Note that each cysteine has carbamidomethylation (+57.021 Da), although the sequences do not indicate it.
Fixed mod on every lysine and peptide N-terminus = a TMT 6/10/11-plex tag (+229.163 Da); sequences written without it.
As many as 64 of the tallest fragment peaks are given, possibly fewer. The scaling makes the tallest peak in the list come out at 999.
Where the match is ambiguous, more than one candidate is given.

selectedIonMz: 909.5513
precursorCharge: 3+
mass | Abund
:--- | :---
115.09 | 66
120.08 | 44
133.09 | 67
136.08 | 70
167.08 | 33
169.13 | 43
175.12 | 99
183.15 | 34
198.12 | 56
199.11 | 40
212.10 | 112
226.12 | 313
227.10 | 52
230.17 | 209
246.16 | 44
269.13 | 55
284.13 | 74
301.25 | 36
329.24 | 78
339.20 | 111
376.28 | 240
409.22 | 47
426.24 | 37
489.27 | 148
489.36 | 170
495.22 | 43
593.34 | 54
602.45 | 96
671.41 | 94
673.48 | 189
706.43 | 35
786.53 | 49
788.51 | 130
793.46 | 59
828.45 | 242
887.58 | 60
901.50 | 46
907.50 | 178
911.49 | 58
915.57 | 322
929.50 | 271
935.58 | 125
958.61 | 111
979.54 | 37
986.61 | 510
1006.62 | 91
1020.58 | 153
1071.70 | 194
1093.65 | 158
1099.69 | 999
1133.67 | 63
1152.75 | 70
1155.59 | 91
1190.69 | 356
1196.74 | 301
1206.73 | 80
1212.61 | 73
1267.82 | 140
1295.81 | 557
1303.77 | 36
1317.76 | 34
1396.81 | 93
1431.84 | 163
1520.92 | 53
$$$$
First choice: QKAEALPVPQLSAFDALLK 99%
Formula: C118[13C]12H215N26[15N]3O33; Theoretical neutral mass: 2725.6351 Da; Error: -1.1 ppm; Matched intensity: 64%; Cleavages seen: 15 of 18; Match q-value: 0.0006; From protein: Pyruvate dehydrogenase E1 component (pdhA, Q59097)
Ions assigned: {"imm. F": 120.08, "int. PQ-CO": 198.12, "int. PQ": 226.12, "tag ion": 230.17, "int. PQL": 339.20, "y1": 376.28, "int. PQLS": 426.24, "y2": 489.36, "y3": 602.45, "y4": 673.48, "b3": 786.53, "y5": 788.51, "a4": 887.58, "b4": 915.57, "y6": 935.58, "a5": 958.61, "b5": 986.61, "y7": 1006.62, "a6": 1071.70, "y8": 1093.65, "b6": 1099.69, "b7": 1196.74, "y9": 1206.73, "a8": 1267.82, "b8": 1295.81, "y10-NH3": 1317.76, "y11": 1431.84, "b10": 1520.92}

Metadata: This sample is of Cupriavidus necator H16 origin. Conditions of this sample: strain: H16; material: cells. Digestion of the proteins employed trypsin. Spectra from Q Exactive. Note that fragments of known charge are reported as if singly charged.